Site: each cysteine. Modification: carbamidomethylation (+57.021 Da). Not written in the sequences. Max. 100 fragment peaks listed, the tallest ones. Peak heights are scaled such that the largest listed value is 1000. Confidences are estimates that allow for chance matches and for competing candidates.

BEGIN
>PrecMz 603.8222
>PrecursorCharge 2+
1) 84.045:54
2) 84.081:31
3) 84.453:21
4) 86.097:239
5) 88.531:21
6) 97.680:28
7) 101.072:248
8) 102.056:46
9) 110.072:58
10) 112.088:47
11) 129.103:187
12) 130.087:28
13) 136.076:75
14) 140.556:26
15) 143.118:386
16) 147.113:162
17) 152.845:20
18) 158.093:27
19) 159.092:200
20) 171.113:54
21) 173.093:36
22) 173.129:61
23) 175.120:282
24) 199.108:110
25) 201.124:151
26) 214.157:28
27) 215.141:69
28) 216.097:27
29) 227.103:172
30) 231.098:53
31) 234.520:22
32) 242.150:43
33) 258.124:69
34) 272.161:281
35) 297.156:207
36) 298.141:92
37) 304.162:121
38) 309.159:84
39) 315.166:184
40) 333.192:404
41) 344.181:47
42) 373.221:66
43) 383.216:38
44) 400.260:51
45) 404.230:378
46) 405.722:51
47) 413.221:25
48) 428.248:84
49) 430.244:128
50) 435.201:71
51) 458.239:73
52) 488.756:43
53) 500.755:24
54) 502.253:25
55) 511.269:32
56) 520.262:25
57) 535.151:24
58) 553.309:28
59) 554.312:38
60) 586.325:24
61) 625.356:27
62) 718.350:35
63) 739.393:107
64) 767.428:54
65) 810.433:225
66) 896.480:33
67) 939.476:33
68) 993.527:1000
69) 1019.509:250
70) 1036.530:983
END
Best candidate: GIPEANAK(+43.01)AHR (85%)
Chemical formula: C50H83N19O16; Calculated mass: 1205.6265 Da; Precursor mass error: +2.8 ppm; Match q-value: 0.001
What each peak is: 84.045 -> Imm-E-18, 86.097 -> Imm-L/I, 102.056 -> Imm-E, 110.072 -> Imm-H, 112.088 -> Imm-R-17, 143.118 -> a2, 158.093 -> y1-17, 171.113 -> b2, 175.120 -> y1, 298.141 -> int(PEA), 383.216 -> y3, 405.722 -> y7^2, 554.312 -> y4, 625.356 -> y5, 739.393 -> y6, 810.433 -> y7, 939.476 -> y8, 1019.509 -> y9-17, 1036.530 -> y9

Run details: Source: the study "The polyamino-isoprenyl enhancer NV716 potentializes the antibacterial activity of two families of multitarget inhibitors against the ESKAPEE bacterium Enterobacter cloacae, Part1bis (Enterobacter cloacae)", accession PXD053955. Species sampled: Enterobacter cloacae. Recorded for this sample: strain: ATCC 23355; material: cell lysate; extract: streptavidin enrichment of click-labelled proteins. Protease: trypsin. The instrument used was Q Exactive Plus. Note that fragments of known charge are reported as if singly charged.